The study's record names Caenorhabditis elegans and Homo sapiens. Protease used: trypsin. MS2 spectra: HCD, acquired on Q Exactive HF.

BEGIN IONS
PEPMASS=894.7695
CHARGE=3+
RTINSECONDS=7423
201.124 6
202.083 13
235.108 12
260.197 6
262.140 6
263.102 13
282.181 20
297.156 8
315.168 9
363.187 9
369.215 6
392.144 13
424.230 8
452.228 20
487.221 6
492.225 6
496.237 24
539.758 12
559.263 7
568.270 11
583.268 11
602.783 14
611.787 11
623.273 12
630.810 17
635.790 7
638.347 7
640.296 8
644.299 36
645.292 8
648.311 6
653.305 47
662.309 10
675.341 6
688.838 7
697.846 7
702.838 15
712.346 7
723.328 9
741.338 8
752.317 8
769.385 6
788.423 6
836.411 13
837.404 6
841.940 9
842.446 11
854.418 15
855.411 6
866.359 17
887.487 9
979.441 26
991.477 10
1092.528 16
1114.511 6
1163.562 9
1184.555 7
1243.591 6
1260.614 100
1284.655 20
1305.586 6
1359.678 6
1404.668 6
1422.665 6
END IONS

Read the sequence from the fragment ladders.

Precursor: m/z 894.7695; charge: 3+; neutral mass: 2681.287 Da.

For the y series, read from the C-terminus and start from water plus a proton (19.018):
y2 262.140: +243.122 = a gap (could be D + K, or R + S, in either order)
y3 363.187: +101.047 = T
y4 492.225: +129.038 = E
y5 623.273: +131.048 = M
y6 752.317: +129.044 = E
y7 866.359: +114.042 = N
y8 979.441: +113.082 = L/I
y9 1092.528: +113.087 = L/I
y10 1163.562: +71.034 = A
y11 1260.614: +97.052 = P
y12 1359.678: +99.064 = V
The whole peptide (MH+) lies 1322.62 above the last y ion, matching an unresolved gap

With a proton (1.007) as the starting point, the b ladder from the N-terminus reads:
b2 202.083: +201.076 = a gap (could be N + S, in either order)
b3 315.168: +113.085 = L/I
b4 452.228: +137.060 = H
b5 583.268: +131.040 = M
b6 640.296: +57.028 = G
b7 741.338: +101.042 = T
b8 854.418: +113.080 = L/I
b9 991.477: +137.059 = H
b 1422.665: +431.188 = an unresolved gap

Between the cleavages of b 991.477 and y 1359.678, by the precursor mass: 332.15 = an unresolved gap

These singly charged ions give only part of the sequence: <201.076>LHMGTLH<332.15>VPALLNEMET<243.122>. L is written for L/I.

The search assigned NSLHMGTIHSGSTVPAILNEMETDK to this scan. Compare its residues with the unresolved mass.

- NS: calculated 201.075, observed 201.076
- SGST: calculated 332.133, observed 332.15
- DK: calculated 243.122, observed 243.122
The whole peptide comes to 2681.279 Da, against 2681.287 measured.

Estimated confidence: 0.99
Fragment ions: 201.12 [internal SL], 202.08 [b2], 262.14 [y2], 282.18 [internal PAI], 297.16 [b3-H2O], 315.17 [b3], 363.19 [y3], 369.22 [internal TVPA], 424.23 [a4], 452.23 [b4], 492.23 [y4], 496.24 [b9(2+)], 539.76 [b10(2+)], 559.26 [b11-H2O(2+)], 568.27 [b11(2+)], 583.27 [b5], 602.78 [b12-H2O(2+)], 611.79 [b12(2+)], 623.27 [y5], 630.81 [y11(2+)], 638.35 [internal PAILNE], 640.30 [b6], 653.31 [b13-H2O(2+)], 662.31 [b13(2+)], 702.84 [b14-H2O(2+)], 723.33 [b7-H2O], 741.34 [b7], 752.32 [y6], 836.41 [b8-H2O], 837.40 [b8-NH3], 854.42 [b8], 866.36 [y7], 979.44 [y8], 991.48 [b9], 1092.53 [y9], 1163.56 [y10], 1184.56 [y22(2+)], 1243.59 [y11-NH3], 1260.61 [y11], 1305.59 [b13-H2O], 1359.68 [y12], 1404.67 [b14-H2O], 1422.67 [b14]